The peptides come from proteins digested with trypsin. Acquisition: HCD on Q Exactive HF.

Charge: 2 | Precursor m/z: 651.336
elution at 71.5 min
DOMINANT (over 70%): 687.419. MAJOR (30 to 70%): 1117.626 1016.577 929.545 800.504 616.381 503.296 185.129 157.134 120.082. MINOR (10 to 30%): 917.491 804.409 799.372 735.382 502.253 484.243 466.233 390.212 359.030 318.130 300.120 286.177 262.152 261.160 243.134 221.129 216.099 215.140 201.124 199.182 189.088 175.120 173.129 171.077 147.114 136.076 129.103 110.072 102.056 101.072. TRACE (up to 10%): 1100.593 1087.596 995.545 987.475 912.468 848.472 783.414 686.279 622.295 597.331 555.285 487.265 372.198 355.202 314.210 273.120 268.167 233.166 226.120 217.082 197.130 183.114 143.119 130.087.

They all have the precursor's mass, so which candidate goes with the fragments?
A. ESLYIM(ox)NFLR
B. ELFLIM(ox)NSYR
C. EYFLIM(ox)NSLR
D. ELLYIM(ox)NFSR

It's B: ELFLIM(ox)NSYR.

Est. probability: 0.99
Annotation: a1 = 102.056 | Imm-F = 120.082 | Imm-Y = 136.076 | y1 = 175.120 | a2 = 215.140 | b2 = 243.134 | b3-H2O = 372.198 | b3 = 390.212 | b4 = 503.296 | b5 = 616.381 | y5-CH4SO = 622.295 | y6-CH4SO = 735.382 | y6 = 799.372 | y7-CH4SO = 848.472 | y7 = 912.468 | y8-CH4SO = 995.545
Looks chimeric with: ALTSEIALLQSR [z=2] - b2 = 185.129 | y2 = 262.152 | b3 = 286.177 | b5 = 502.253 | y6 = 687.419 | y7 = 800.504 | y8 = 929.545 | y9 = 1016.577 | y10 = 1117.626